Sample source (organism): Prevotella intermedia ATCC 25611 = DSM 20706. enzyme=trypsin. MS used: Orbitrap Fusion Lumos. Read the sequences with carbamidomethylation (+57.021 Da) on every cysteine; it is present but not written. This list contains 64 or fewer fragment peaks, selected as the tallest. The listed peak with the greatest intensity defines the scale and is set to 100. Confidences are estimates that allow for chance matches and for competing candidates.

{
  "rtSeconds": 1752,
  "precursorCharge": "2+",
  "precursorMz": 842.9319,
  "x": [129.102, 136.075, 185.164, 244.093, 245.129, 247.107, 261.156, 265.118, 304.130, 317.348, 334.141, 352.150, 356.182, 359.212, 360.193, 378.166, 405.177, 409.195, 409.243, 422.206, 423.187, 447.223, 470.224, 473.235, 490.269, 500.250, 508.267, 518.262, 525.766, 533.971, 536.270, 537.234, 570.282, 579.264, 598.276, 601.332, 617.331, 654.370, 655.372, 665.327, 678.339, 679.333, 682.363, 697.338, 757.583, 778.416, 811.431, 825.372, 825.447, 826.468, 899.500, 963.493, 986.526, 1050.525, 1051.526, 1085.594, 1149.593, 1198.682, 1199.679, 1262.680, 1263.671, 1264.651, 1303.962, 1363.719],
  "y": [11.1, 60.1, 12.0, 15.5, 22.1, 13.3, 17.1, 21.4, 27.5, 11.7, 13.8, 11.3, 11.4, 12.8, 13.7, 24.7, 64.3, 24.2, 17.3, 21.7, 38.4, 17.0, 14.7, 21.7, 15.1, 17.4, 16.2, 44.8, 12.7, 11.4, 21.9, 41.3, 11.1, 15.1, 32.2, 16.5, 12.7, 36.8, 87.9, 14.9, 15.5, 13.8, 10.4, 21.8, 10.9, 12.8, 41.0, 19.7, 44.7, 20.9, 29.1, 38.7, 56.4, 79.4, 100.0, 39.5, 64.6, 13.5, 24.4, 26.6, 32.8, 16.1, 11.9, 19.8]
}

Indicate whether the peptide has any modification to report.
Yes, oxidation on M13.

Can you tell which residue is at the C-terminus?
Lysine, i.e. K.

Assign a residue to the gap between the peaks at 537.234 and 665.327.
Gap of 128.093 observed, consistent with residue mass 128.095 for lysine (K).

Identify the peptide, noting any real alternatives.
#1 ASYTLVSGQLKDM(+15.99)QK: 99%

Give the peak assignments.
y3+ (422.206) | y4+ (537.234) | y5+ (665.327) | y6+ (778.416) | y8+ (963.493) | y9+ (1050.525) | y9++ (525.766) | y10+ (1149.593) | y11+ (1262.680) | y12+ (1363.719) | y12++ (682.363) | b4+ (423.187) | b5+ (536.270) | b12+ (1263.671) | y1-H2O+ (129.102) | y4-CH4SO+ (473.235) | y5-CH4SO+ (601.332) | y8-CH4SO+ (899.500) | y9-CH4SO+ (986.526) | y10-CH4SO+ (1085.594) | y11-CH4SO+ (1198.682) | b3-H2O+ (304.130) | b4-H2O+ (405.177) | b5-H2O+ (518.262) | b6-H2O+ (617.331) | b13-NH3++ (697.338) | int(SYT-H2O) (334.141) | int(SYT) (352.150) | imm Y (136.075) | y9+ iso1 (1051.526)